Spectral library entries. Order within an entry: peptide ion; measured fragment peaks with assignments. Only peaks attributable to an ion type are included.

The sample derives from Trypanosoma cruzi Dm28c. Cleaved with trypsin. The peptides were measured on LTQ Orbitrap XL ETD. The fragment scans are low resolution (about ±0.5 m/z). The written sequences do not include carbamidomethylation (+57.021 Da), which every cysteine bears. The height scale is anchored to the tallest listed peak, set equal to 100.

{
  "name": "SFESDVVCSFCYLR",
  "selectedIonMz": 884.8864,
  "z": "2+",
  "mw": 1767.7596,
  "mz": [364.2, 451.3, 548.3, 611.3, 612.3, 647.3, 648.4, 665.4, 666.4, 746.4, 758.3, 759.2, 764.3, 841.5, 845.3, 846.4, 906.3, 987.5, 1005.4, 1006.4, 1011.4, 1104.4, 1105.5, 1203.5, 1318.7, 1319.6, 1405.6, 1406.6],
  "intensity": [6, 10, 9, 28, 7, 17, 8, 16, 7, 14, 16, 8, 11, 7, 48, 18, 6, 7, 100, 41, 7, 73, 37, 7, 13, 6, 12, 9],
  "label": ["b3", "y3 or b4", "b5-H2O", "y4", "y4 13C", "b6-H2O", "b6-H2O 13C", "b6", "b6 13C", "b7-H2O", "y5", "y5 13C", "b7", "y13^2+", "y6", "y6 13C", "b8-H2O", "y7-H2O", "y7", "y7 13C", "b9", "y8", "y8 13C", "y9", "y10", "y10 13C", "y11", "y11 13C"]
}
Assignment confidence: high, 99%

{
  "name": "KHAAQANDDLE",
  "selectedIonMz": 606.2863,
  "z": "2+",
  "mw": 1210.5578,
  "mz": [261.1, 266.0, 337.2, 408.3, 476.3, 532.8, 536.3, 542.2, 676.3, 721.4, 804.3, 836.3, 951.4, 952.4, 1064.4],
  "intensity": [6, 5, 7, 6, 47, 100, 11, 7, 10, 6, 4, 8, 19, 9, 13],
  "label": ["y2", "b2", "b3", "b4", "b9^2+", "b10^2+", "b5", "y10^2+", "y6", "b7", "y7", "b8", "b9", "b9 13C", "b10"]
}
Assignment confidence: high, 99%

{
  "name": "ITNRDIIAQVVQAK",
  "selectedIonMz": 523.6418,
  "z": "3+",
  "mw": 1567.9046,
  "mz": [200.2, 336.7, 346.3, 357.3, 372.3, 429.0, 445.3, 446.4, 449.5, 544.4, 545.4, 563.0, 612.5, 672.5, 673.4, 676.6, 678.1, 713.4, 714.4, 726.5, 728.6, 743.5, 744.5, 826.5, 827.5, 897.5],
  "intensity": [10, 12, 12, 13, 30, 10, 100, 22, 34, 88, 27, 56, 17, 78, 18, 13, 32, 60, 13, 9, 17, 62, 17, 42, 18, 12],
  "label": ["y2-H2O", "y6^2+", "y3", "b6^2+", "y7^2+", "y8^2+", "y4", "y4 13C", "b8^2+", "y5", "y5 13C", "b10^2+", "b11^2+", "y6", "y6 13C", "b12^2+", "y12^2+", "b6", "b6 13C", "y7-NH3", "y13^2+", "y7", "y7 13C", "b7", "b7 13C", "b8"]
}
Assignment confidence: high, 99%

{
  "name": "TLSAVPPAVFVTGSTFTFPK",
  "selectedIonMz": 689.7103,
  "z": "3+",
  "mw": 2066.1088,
  "mz": [244.1, 391.2, 454.2, 472.3, 483.4, 492.4, 612.0, 639.4, 798.6, 827.4, 828.5, 836.5, 884.4, 885.4, 903.8, 912.8, 927.2, 983.5, 985.5, 986.5],
  "intensity": [9, 19, 21, 22, 10, 10, 18, 21, 100, 15, 8, 16, 32, 19, 40, 14, 55, 10, 23, 12],
  "label": ["y2", "y3", "b5-H2O", "b5", "b10-H2O^2+", "y4 or b10^2+", "b13-H2O^2+", "y5", "y15^2+", "y7", "y7 13C", "b9", "y8", "y8 13C", "b18-H2O^2+", "b18^2+", "y18^2+", "b10 or y19^2+", "y9", "y9 13C"]
}
Assignment confidence: high, 99%

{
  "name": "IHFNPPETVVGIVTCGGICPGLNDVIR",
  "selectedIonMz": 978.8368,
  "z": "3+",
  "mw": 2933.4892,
  "mz": [522.5, 653.1, 702.7, 769.3, 770.3, 786.5, 816.3, 861.6, 866.6, 883.4, 884.5, 936.5, 937.7, 946.8, 1026.7, 1035.5, 1043.5, 1044.6, 1134.6, 1156.5, 1270.7, 1274.8, 1304.7, 1380.9, 1403.8, 1430.5],
  "intensity": [11, 23, 16, 27, 10, 9, 9, 10, 8, 100, 54, 8, 14, 46, 50, 16, 78, 38, 8, 10, 15, 10, 11, 15, 11, 8],
  "label": ["y9^2+", "b12^2+", "b13^2+", "y7-NH3", "y7-NH3 13C", "y7", "y15^2+", "b16^2+", "y8-NH3", "y8", "y8 13C", "b8", "b18-H2O^2+", "b18^2+", "b19^2+", "b9", "y9", "y9 13C", "b10", "y10", "y12", "b24^2+", "b12", "b26^2+", "b13", "y13"]
}
Assignment confidence: high, 99%

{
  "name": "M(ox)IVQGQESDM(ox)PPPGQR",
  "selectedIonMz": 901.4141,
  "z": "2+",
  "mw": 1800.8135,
  "mz": [554.5, 651.5, 652.7, 774.5, 798.6, 799.5, 1000.5, 1001.6, 1129.6, 1133.6, 1151.6, 1152.6, 1257.6, 1314.7, 1315.7, 1425.8, 1442.7, 1541.9],
  "intensity": [29, 100, 25, 10, 35, 15, 19, 9, 20, 27, 50, 19, 16, 23, 18, 12, 17, 17],
  "label": ["y5", "y6", "y6 13C", "a7", "y7", "y7 13C", "y9", "y9 13C", "y10", "b10-H2O", "b10", "b10 13C", "y11", "y12", "y12 13C", "b13-NH3 or y13-NH3", "y13 or b13", "y14"]
}
Assignment confidence: high, 99%